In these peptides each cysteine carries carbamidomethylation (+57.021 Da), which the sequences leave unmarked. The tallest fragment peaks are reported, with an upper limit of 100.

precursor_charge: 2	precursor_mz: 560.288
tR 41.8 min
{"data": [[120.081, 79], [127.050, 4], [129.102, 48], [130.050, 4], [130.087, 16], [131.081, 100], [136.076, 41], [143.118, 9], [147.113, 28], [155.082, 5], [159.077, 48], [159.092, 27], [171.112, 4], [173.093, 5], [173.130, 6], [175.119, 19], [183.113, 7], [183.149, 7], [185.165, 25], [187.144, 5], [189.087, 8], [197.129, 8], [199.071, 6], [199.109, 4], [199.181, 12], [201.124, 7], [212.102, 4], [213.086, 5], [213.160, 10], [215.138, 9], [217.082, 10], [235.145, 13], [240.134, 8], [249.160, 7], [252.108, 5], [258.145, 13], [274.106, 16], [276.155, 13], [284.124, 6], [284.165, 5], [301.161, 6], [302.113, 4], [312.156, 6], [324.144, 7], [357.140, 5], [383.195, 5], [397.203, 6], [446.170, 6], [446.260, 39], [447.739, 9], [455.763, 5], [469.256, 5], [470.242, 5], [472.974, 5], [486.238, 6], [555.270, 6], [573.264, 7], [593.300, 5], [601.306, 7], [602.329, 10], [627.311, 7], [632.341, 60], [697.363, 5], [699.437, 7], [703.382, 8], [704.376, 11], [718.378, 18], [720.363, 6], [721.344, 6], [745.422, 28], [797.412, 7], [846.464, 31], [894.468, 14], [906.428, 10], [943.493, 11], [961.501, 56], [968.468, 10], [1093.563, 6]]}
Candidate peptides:
#1 SADTLWGIQ[+0.9840]K, probability 0.99
Modified residues: deamidation on Q9
Elemental formula: C50H78N12O17
Matched intensity: 54%
Protein match: L-lactate dehydrogenase A chain (LDHA, P00338)
Position in protein: 319-328
Protein's organism: Homo sapiens
Observed mass: 1118.561 Da
Residues whose order the peaks leave open: S1-A2, G7-I8
Fragment annotation:
- 129.10: y1-H2O
- 130.09: y1-NH3
- 131.08: a2
- 143.12: internal-GI-CO
- 147.11: y1
- 159.08: b2
- 159.09: immonium W
- 171.11: internal-GI
- 187.14: internal-TL-CO
- 189.09: internal-DT-CO
- 197.13: internal-TL-H2O
- 199.07: internal-DT-H2O
- 215.14: internal-TL
- 217.08: internal-DT
- 258.15: y2-H2O
- 274.11: b3
- 276.16: y2
- 357.14: b4-H2O
- 446.26: y4
- 486.24: internal-WGIQ[+0.9840]
- 632.34: y5
- 745.42: y6
- 846.46: y7
- 943.49: y8-H2O
- 961.50: y8

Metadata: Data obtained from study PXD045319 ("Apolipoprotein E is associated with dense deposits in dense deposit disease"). Species: Homo sapiens. The study compares the glomerular proteome of two forms of C3 glomerulopathy, dense deposit disease and C3 glomerulonephritis, to explain why deposits appear dense only in dense deposit disease. Glomeruli were laser-microdissected from kidney biopsies of patient cases and controls and analysed by label-free LC-MS/MS. Protease: trypsin.